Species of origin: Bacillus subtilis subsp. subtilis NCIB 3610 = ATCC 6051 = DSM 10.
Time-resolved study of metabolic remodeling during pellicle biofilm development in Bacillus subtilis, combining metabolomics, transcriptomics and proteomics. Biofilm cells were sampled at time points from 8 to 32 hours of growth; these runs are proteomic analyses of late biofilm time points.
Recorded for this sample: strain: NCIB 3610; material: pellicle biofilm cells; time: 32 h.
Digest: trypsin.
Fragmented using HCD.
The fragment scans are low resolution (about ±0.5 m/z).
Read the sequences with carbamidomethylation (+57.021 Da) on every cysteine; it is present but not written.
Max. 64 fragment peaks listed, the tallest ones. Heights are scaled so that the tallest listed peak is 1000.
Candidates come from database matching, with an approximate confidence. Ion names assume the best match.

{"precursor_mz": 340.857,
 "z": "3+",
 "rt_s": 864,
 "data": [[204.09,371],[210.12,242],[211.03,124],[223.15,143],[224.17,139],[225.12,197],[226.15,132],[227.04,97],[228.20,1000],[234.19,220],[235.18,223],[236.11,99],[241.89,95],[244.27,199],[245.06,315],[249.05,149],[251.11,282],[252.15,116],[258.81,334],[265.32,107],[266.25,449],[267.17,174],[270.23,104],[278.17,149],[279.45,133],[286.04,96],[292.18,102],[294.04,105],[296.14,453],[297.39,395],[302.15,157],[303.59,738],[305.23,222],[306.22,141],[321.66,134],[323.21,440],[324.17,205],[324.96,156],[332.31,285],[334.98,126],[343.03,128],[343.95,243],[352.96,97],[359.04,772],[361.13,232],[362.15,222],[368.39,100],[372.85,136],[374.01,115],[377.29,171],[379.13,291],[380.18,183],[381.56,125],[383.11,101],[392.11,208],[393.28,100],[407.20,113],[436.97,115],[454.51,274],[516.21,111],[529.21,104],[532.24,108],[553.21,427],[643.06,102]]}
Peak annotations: 204.09 y2; 223.15 a2; 251.11 b2; 265.32 y5++; 305.23 y3; 321.66 y6++; 359.04 b6++; 361.13 b3-H2O; 379.13 b3; 392.11 y4; 529.21 y5
Possible sequences:
  IHQLHSTGK (secure)
Chemical formula: C44H73N15O13 | Calculated mass: 1019.5512 Da | Organism: Bacillus subtilis | Order not fixed by the main ion series: I1-H2, G8-K9